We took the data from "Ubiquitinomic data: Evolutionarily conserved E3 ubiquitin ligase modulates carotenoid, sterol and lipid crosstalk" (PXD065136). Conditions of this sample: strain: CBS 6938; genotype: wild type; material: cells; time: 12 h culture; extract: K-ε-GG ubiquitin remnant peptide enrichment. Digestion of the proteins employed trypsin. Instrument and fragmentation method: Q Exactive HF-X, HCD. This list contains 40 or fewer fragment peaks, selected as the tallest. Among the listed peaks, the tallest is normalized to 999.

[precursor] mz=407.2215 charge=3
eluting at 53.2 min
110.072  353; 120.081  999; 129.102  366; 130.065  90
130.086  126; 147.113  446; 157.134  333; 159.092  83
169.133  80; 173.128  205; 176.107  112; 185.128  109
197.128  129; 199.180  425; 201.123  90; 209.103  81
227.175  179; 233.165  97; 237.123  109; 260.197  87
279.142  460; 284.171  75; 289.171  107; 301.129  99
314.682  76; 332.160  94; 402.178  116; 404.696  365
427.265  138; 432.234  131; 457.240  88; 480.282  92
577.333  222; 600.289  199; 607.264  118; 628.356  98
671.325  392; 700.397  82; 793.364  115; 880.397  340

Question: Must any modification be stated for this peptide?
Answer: Yes, the peptide bears carbamidomethylation on C7.

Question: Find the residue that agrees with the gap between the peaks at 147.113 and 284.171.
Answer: The gap comes to 137.058. The residue that fits is histidine (H), residue mass 137.059.

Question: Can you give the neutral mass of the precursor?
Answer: The expression (m/z − 1.00728) × 3 evaluates to 1218.643 Da.

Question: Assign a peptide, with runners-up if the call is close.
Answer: LLISSVC(+57.02)YHK 99%

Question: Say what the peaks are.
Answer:
147.113: y1
284.171: y2
607.264: y4
793.364: y6
880.397: y7
227.175: b2
129.102: y1-H2O
130.086: y1-NH3
199.180: a2
110.072: imm. H

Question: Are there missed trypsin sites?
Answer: Zero missed sites.

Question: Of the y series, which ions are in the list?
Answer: y1, y2, y4, y6 and y7.

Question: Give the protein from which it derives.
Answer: RNA polymerase II transcription factor B subunit 3 (A0A0F7SNV3), residues 83 to 92.